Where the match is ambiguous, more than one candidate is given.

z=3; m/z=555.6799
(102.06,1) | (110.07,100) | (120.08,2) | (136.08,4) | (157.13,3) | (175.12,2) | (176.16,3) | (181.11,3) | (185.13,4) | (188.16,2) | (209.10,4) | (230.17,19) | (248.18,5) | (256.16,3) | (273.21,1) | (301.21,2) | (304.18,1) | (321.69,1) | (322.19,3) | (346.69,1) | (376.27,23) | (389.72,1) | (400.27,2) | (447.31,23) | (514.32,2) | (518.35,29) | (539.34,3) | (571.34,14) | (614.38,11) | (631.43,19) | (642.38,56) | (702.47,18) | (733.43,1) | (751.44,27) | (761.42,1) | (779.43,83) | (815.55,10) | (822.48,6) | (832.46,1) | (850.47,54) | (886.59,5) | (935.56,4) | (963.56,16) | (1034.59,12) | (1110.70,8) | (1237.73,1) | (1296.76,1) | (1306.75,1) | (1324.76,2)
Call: (+229.16)-AVNGAHALALAAK(+229.16)
Estimated confidence: firm, 99%
PTMs: a TMT 6/10/11-plex tag on the N-terminus and a TMT 6/10/11-plex tag on K13
Theoretical neutral mass: 1664.0139 Da
Error: +2.4 ppm
Cleavages seen: 12 of 12
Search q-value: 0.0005
From protein: Translation initiation factor eIF2B subunit beta (NEMVEDRAFT_v1g240614, A7RTR4)
Residues: 248-260
Observed mass: 1664.018 Da
Order taken from the database: none
Interpreted peaks:
376.27  y_1
447.31  y_2
518.35  y_3
631.43  y_4
702.47  y_5
815.55  y_6
886.59  y_7
301.21  b_1
400.27  b_2
514.32  b_3
571.34  b_4
642.38  b_5
779.43  b_6
850.47  b_7
963.56  b_8
1034.59  b_9
539.34  y_9-NH3++
761.42  b_6-H2O
832.46  b_7-H2O
273.21  a_1
614.38  a_5
751.44  a_6
822.48  a_7
935.56  a_8
157.13  int AL-CO
181.11  int AH-CO
185.13  int AL
209.10  int AH
256.16  int ALA
322.19  int HAL
110.07  Imm-H
230.17  intact tag

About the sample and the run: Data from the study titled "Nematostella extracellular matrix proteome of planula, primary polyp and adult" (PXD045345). Sample source (organism): Nematostella vectensis. Sample conditions: material: decellularized mesoglea (extracellular matrix). Cleavage enzyme: trypsin. Acquisition was done on Q Exactive.